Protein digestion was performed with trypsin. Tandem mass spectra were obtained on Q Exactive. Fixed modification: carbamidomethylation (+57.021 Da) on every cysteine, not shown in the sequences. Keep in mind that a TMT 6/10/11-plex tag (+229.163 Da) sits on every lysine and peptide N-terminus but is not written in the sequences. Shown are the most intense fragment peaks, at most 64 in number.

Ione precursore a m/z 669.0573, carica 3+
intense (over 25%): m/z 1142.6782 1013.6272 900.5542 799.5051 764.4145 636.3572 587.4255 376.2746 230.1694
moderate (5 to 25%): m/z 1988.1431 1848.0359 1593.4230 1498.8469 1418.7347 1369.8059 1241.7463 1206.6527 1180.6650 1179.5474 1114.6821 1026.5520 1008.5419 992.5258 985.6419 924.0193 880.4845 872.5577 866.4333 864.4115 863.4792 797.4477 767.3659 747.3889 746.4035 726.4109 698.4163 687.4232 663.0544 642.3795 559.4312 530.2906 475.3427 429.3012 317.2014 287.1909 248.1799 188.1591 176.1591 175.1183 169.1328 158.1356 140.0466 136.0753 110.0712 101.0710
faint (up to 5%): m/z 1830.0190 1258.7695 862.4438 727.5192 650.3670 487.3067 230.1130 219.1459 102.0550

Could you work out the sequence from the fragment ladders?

The neutral mass calculated from the precursor m/z 669.0573 and charge 3+ is 2004.150 Da.

y ions: C-terminus first, starting mass water plus a proton (19.018):
y1 376.2746: +357.2568 = K(+229.16)
y3 636.3572: +260.0826 = maybe E + M; order not shown
y4 764.4145: +128.0573 = Q
y5 863.4792: +99.0647 = V
y6 992.5258: +129.0466 = E
y8 1206.6527: +214.1269 = maybe L/I + T; order not shown
y10 1418.7347: +212.0820 = maybe D + P; order not shown
Intact peptide (MH+) less the final y ion: 586.42 = K(+229.16) with the terminal +229.16

The b ladder begins at 1.007 (a proton) and is read from the N-terminus:
b1 587.4255: +586.4182 = K(+229.16) with the terminal +229.16
b3 799.5051: +212.0796 = maybe D + P; order not shown
b4 900.5542: +101.0491 = T
b5 1013.6272: +113.0730 = L/I
b6 1142.6782: +129.0510 = E
b7 1241.7463: +99.0681 = V
b8 1369.8059: +128.0596 = Q
b9 1498.8469: +129.0410 = possibly E
Mass difference, last b ion to MH+ minus H2O: 488.30 = maybe K(+229.16) + M; order not shown

Given the precursor mass, the b ion at 1498.8469 and the y ion at 376.2746 break bonds that are 131.04 apart: M

These steps get as far as K[gap 212.0796]TLEVQ[gap 129.0410]MK, leaving the gaps open. L = Leu or Ile.

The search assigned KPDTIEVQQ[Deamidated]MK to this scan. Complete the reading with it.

Gap 212.0796 -> PD (212.080)
Gap 129.0410 -> Q[Deamidated] (129.043)
Its calculated mass is 2004.153 Da, and the precursor gives 2004.150.

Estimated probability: 98%
Identified fragments:
101.0710: imm. Q
102.0550: imm. E
230.1694: intact tag
376.2746: y1
559.4312: a1
587.4255: b1
636.3572: y3
663.0544: p-H2O^3
746.4035: y4-H2O
747.3889: y4-NH3
764.4145: y4
799.5051: b3
863.4792: y5
872.5577: a4
900.5542: b4
985.6419: a5
992.5258: y6
1013.6272: b5
1114.6821: a6
1142.6782: b6
1206.6527: y8
1241.7463: b7
1369.8059: b8
1418.7347: y10
1498.8469: b9